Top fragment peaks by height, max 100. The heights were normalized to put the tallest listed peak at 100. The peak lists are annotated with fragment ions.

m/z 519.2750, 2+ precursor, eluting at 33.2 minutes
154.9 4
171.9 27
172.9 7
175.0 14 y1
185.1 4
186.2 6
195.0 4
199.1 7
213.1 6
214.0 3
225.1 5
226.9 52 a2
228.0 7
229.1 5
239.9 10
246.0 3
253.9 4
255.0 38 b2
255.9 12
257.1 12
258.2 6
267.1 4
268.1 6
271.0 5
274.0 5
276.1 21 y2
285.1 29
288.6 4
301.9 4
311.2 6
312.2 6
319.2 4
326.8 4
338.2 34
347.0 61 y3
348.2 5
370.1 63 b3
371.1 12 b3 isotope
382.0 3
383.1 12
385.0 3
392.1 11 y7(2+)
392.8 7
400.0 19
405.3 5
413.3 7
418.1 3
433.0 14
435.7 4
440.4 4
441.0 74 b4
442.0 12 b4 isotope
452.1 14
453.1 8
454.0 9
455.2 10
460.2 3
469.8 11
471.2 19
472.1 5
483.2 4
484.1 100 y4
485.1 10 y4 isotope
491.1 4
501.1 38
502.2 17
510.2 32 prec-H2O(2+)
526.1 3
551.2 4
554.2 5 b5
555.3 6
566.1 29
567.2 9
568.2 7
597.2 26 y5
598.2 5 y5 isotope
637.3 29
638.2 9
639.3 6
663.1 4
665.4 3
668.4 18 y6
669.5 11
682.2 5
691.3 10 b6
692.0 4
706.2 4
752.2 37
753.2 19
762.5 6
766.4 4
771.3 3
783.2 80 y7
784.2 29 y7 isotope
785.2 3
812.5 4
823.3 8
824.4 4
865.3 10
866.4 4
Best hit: [Delta:H(2)C(2)]-VEDALHATR (confidence 65%) / another sequence or form (confidence 35%)

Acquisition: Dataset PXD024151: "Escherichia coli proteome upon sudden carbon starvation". The sample originates from Escherichia coli. Digestion: trypsin. The spectra come from LTQ Orbitrap Elite, and fragmentation was by CID. Fragments were measured at unit resolution, so match them within 0.5 m/z.